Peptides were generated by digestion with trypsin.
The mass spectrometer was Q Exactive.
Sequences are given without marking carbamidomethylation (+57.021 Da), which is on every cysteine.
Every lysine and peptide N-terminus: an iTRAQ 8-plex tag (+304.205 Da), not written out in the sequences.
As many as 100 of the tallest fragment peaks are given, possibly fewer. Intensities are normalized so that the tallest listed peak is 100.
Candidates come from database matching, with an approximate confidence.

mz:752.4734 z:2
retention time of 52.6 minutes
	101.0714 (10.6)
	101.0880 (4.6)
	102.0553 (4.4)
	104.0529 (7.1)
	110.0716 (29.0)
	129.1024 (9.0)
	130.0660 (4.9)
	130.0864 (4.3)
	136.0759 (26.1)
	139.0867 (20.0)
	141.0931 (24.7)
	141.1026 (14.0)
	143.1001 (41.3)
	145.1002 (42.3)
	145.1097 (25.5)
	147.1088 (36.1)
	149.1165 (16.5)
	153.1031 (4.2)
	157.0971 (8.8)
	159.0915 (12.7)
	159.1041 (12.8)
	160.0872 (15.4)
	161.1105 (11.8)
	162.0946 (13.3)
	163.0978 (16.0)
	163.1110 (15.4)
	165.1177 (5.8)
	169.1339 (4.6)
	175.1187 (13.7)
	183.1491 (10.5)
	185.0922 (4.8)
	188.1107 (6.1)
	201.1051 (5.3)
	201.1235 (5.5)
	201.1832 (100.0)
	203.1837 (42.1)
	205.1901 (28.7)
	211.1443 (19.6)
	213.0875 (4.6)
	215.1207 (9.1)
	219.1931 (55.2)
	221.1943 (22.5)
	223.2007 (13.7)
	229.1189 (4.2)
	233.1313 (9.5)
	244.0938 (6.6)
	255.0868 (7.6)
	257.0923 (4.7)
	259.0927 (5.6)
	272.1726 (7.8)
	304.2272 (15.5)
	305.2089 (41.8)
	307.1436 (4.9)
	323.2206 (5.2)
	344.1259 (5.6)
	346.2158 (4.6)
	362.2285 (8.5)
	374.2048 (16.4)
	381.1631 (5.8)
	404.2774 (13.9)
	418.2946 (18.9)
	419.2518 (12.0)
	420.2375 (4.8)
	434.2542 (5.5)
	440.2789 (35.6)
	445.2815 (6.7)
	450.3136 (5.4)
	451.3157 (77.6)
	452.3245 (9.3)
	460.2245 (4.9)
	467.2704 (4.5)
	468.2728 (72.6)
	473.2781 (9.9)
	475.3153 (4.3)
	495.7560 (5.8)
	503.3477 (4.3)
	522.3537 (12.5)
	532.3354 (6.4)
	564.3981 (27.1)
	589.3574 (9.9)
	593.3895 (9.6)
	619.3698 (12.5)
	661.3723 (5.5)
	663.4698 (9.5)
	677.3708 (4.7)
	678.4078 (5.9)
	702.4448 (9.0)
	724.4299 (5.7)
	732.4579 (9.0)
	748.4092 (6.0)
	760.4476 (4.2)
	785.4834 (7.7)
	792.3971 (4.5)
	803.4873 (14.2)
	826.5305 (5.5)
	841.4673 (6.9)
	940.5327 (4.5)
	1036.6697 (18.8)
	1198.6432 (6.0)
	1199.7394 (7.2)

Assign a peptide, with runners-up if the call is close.
YPLYVLK (confidence 0.95)

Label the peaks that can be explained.
136.0759: Y immonium | 305.2089: cleaved tag | 374.2048: internal PLY | 440.2789: a1 | 451.3157: y1 | 468.2728: b1 | 564.3981: y2 | 663.4698: y3 | 678.4078: b3 | 826.5305: y4 | 841.4673: b4 | 940.5327: b5 | 1036.6697: y6

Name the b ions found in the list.
b1, b3, b4 and b5.

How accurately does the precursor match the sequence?
The expected m/z is 752.4734, making the error 0.0 ppm.